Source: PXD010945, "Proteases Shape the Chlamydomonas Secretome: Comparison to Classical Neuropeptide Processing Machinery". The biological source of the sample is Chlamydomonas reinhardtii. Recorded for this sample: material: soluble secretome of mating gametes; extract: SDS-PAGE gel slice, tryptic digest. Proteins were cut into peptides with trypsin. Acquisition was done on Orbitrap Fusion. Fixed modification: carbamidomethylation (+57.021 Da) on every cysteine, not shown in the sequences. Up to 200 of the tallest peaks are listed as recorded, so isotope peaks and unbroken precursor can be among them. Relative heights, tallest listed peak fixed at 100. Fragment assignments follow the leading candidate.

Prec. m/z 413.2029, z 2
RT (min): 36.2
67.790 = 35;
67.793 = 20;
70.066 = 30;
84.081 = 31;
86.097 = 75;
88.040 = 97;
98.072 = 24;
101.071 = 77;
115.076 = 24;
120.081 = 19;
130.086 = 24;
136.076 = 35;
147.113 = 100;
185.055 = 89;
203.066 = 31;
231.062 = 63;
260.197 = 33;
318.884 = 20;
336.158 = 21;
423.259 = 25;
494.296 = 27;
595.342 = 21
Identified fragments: y1 (147.113); y2 (260.197); y3 (423.259); y4 (494.296); y5 (595.342); b2 (231.062); y1-NH3 (130.086); a1 (88.040); a2 (203.066); int TAY (336.158); Imm-K-NH3 (84.081); Imm-L/I (86.097); Imm-Y (136.076)
Best hit: DDTAYIK (confident)
Mods: none; Formula: C36H56N8O14; Theoretical neutral mass: 824.3916 Da; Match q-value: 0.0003; Source protein: Uncharacterized protein (CHLRE_09g407250v5, A8J7T3); Order taken from the database: none